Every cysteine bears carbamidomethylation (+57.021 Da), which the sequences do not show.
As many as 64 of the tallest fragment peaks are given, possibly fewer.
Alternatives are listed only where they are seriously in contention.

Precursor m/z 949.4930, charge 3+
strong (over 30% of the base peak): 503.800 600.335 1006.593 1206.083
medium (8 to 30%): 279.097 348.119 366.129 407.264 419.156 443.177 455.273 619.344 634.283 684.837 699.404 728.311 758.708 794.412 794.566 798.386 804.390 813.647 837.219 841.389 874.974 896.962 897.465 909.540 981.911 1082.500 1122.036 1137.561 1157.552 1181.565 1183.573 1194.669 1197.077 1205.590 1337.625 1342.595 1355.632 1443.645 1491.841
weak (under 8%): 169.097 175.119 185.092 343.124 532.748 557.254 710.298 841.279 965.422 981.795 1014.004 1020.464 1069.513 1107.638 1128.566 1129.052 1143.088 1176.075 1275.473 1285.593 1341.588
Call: SPEEPSTPGTVVSSPSISTPPIVPDIQK - 0.90
Modifications: none; Elemental formula: C125H204N30O45; Calculated monoisotopic mass: 2845.4597 Da; Intensity explained: 43%; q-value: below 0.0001; Taxon: Homo sapiens; Order not shown by the fragments: S1-P2, P5-T7, P8-V11, P15-I17, P21-I22, P24-K28
Ion assignments: [(185.092, "b2"), (407.264, "internal PPIV"), (443.177, "b4"), (455.273, "y8++"), (503.800, "y9++"), (600.335, "y5"), (619.344, "internal PPIVPD"), (699.404, "y6"), (710.298, "b7-H2O"), (728.311, "b7"), (909.540, "y8"), (965.422, "b10-H2O"), (1006.593, "y9"), (1082.500, "b11"), (1107.638, "y10"), (1181.565, "b12"), (1194.669, "y11"), (1337.625, "b14-H2O"), (1355.632, "b14"), (1491.841, "y14")]

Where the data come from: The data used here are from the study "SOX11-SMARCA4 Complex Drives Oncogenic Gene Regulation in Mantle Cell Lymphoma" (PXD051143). Sample organism: Homo sapiens. Sample conditions: strain: JVM2; material: nuclear protein extract; genotype: BioID2-SOX11 fusion; treatment: doxycycline 0.1 ug/mL and biotin 50 uM; time: 24 h; extract: streptavidin pull-down of biotinylated proteins. The peptides result from digestion with trypsin. MS2 spectra: HCD, acquired on Orbitrap Fusion Lumos.